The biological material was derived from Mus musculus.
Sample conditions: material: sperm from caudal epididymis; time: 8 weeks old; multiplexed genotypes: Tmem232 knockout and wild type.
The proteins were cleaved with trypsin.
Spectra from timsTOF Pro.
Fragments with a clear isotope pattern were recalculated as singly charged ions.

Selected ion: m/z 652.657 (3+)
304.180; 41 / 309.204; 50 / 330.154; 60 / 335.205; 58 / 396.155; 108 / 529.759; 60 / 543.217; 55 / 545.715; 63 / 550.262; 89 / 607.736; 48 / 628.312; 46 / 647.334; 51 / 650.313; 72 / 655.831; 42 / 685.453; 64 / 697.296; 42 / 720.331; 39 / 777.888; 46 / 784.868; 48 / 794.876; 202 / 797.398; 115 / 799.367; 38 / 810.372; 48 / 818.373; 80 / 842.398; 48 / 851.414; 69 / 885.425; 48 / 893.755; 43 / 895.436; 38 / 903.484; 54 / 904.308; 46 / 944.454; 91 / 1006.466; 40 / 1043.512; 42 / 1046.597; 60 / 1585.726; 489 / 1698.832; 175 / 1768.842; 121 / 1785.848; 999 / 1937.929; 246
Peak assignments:
ion	m/z
y5	650.313
y6	797.398
y7	944.454
y8	1043.512
y12	1585.726
y13	1698.832
y14	1785.848
b6	647.334
y12-NH3²⁺	784.868
y14-NH3	1768.842
b8-H2O	895.436
internal FEEH	543.217
Proposed sequence: GISLFEEHVFFTDWTK
Chance of being right: 0.99
Mods: none
Molecular formula: C94H130N20O26
Cleavages seen: 8 of 15
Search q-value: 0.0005
From protein: Low-density lipoprotein receptor-related protein 2 (Lrp2, A2ARV4)
Residues: 605-620
Organism: Mus musculus
Peptide ends: one end was not made by the enzyme